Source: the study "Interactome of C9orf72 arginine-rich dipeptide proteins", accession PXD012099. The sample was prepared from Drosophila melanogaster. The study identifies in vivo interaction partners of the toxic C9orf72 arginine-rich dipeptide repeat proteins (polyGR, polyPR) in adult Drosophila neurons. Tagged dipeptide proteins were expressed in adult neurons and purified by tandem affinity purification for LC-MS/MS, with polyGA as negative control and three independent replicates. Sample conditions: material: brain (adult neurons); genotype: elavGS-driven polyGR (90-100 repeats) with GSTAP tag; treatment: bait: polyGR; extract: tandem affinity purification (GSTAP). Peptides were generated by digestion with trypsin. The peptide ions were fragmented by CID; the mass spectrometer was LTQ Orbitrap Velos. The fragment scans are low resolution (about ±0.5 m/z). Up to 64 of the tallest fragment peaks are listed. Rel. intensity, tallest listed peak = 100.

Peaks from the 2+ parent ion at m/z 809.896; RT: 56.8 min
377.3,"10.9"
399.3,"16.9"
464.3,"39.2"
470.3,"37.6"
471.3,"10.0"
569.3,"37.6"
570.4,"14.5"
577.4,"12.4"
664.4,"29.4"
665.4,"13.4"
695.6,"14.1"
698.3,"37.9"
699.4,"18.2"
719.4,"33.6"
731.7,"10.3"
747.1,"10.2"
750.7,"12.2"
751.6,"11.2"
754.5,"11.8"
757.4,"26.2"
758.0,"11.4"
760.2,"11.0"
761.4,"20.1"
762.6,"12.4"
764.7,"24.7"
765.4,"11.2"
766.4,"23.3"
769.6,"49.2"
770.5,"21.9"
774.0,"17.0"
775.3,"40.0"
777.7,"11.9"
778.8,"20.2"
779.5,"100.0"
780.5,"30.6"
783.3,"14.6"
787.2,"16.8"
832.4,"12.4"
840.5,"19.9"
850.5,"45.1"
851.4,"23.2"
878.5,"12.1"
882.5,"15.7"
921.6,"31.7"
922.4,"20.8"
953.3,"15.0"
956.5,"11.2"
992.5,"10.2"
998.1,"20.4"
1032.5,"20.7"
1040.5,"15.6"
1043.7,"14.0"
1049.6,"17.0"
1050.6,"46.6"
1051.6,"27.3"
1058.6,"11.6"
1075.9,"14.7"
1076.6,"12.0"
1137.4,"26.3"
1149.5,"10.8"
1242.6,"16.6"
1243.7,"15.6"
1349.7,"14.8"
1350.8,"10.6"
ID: [Carbamidomethyl]-VLEAVEAADSISDSR
Match probability: 0.75
Other contenders: nothing close
Peak identities: 779.5 = y7, 769.6 = b7, 1050.6 = y10, 850.5 = y8, 464.3 = y4, 698.3 = b6, 470.3 = b4, 569.3 = b5, 921.6 = y9, 780.5 = y7 iso1, 664.4 = y6, 1051.6 = y10 iso1, 851.4 = y8 iso1, 770.5 = b7 iso1, 922.4 = y9 iso1, 1032.5 = y10-H2O, 761.4 = y7-H2O, 840.5 = b8, 699.4 = b6 iso1, 399.3 = b3, 1242.6 = b12, 1243.7 = b12 iso1, 1349.7 = y13, 570.4 = b5 iso1, 665.4 = y6 iso1, 577.4 = y5, 832.4 = y8-H2O, 762.6 = y7-H2O iso1, 377.3 = y3, 1149.5 = y11, 1350.8 = y13 iso1, 471.3 = b4 iso1